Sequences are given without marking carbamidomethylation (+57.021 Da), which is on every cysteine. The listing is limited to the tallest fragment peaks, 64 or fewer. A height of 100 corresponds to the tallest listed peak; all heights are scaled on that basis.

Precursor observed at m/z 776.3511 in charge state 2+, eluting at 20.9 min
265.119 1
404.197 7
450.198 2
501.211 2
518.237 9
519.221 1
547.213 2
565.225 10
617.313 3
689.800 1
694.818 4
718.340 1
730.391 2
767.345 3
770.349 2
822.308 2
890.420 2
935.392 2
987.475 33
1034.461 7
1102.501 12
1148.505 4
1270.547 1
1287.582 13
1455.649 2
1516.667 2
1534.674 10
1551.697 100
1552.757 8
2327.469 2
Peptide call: YTGQDPCLVNPCK [99%]
Modifications: only the fixed ones
Precursor mass error: +1.2 ppm
Explained intensity: 89%
Order not fixed by the main ion series: G3-Q4, P11-K13
Peaks accounted for:
mz,ion
265.12,b2
404.20,y3
450.20,b4
501.21,y4-NH3
518.24,y4
547.21,b5-H2O
565.23,b5
617.31,y5
694.82,y12++
730.39,y6
767.35,prec-H2O++
822.31,b7
890.42,y7
935.39,b8
987.48,y8
1034.46,b9
1102.50,y9
1148.51,b10
1270.55,y11-NH3
1287.58,y11
1551.70,prec

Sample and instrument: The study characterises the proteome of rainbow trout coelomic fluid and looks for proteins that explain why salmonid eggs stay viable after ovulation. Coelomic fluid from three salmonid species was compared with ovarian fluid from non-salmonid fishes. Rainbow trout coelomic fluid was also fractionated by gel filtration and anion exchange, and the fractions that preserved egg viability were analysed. Enzyme: trypsin. Instrument for these spectra: timsTOF Pro.